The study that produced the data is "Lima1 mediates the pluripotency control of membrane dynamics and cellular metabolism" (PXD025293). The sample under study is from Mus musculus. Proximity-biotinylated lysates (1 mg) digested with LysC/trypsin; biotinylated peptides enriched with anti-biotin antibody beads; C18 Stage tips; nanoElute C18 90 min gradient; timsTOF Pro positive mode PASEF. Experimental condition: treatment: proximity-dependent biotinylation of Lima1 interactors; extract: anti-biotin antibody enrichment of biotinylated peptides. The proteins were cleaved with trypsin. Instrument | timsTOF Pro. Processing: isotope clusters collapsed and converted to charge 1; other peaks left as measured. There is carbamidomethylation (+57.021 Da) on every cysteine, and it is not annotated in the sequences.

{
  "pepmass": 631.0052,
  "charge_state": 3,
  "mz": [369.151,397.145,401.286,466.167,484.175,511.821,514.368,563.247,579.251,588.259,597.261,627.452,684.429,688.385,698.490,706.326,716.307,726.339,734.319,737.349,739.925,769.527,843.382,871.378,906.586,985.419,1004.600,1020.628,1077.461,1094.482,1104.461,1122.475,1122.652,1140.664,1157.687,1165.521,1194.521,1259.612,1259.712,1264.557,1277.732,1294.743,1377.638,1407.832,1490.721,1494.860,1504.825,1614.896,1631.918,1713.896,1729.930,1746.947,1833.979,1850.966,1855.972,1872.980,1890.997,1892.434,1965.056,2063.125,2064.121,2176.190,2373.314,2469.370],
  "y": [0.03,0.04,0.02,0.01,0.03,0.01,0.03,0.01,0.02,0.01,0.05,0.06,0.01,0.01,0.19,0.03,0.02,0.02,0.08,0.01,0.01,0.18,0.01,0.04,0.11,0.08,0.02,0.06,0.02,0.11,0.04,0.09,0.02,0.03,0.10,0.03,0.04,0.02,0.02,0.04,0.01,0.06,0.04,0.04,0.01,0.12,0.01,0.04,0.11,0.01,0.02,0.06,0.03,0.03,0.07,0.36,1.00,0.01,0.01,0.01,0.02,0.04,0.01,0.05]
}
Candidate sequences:
1) GSDHSLHHNHAALILIR [0.99]
Elemental formula: C82H131N29O23
Cleavages seen: 14 of 16
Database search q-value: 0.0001
From protein: FAST kinase domain-containing protein 4 (Tbrg4, Q91YM4)
Residues: 88-104
Protein's organism: Mus musculus
Specificity: one end was not made by the enzyme
Order taken from the database: L15-R17
Fragment ions:
1890.997 → parent
698.490 → y6
769.527 → y7
1494.860 → y13
1631.918 → y14
906.586 → y8
1094.482 → a10
1157.687 → y10
1122.475 → b10
734.319 → b7
985.419 → b9
1294.743 → y11
627.452 → y5
1020.628 → y9
1746.947 → y15
597.261 → b6
871.378 → b8
1264.557 → b12
1614.896 → y14-NH3
1407.832 → y12
1377.638 → b13
397.145 → b4
1104.461 → b10-H2O
514.368 → y4
484.175 → b5
706.326 → a7
369.151 → a4
1140.664 → y10-NH3
1833.979 → y16
716.307 → b7-H2O
401.286 → y3
1729.930 → y15-NH3
579.251 → b6-H2O
1490.721 → b14
466.167 → b5-H2O
843.382 → a8
737.349 → b14-NH3++
588.259 → b11-H2O++